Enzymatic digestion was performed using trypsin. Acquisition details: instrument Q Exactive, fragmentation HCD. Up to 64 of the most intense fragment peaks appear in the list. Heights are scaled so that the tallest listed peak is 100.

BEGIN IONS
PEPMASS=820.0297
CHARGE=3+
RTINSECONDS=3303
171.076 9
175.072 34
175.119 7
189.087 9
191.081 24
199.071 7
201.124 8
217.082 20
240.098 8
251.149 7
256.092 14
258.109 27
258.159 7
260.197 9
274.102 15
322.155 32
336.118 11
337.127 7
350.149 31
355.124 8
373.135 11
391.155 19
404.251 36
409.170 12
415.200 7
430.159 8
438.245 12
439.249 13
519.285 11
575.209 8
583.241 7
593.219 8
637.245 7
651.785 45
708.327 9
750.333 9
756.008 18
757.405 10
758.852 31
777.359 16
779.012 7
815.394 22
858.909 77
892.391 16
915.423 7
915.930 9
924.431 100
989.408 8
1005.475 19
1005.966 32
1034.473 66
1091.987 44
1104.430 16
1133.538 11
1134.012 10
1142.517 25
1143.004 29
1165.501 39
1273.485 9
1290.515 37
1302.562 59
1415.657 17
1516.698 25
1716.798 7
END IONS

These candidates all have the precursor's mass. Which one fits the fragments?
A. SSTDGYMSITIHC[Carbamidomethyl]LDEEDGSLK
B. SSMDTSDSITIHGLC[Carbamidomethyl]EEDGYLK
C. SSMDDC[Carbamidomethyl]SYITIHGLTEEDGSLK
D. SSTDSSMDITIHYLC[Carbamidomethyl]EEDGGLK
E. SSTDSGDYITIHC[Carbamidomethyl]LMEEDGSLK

Option A.

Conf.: very high
Assignments: 171.076 int ST-H2O | 175.072 b2 | 189.087 int ST | 199.071 int TD-H2O | 201.124 int SI | 217.082 int TD | 251.149 int IH | 256.092 int TDG-H2O | 258.109 b3-H2O | 260.197 y2 | 274.102 int TDG | 336.118 int DGY | 373.135 b4-H2O | 404.251 y4 | 430.159 b5-H2O | 593.219 b6-H2O | 651.785 y11 2+ | 708.327 y12 2+ | 750.333 y13-NH3 2+ | 758.852 y13 2+ | 777.359 y7 | 815.394 y14 2+ | 858.909 y15 2+ | 892.391 y8 | 915.423 y16-H2O 2+ | 915.930 y16-H2O 2+ isotope | 924.431 y16 2+ | 1005.475 y9 | 1005.966 y17 2+ | 1034.473 y18 2+ | 1091.987 y19 2+ | 1142.517 y20 2+ | 1165.501 y10 | 1302.562 y11 | 1415.657 y12 | 1516.698 y13 | 1716.798 y15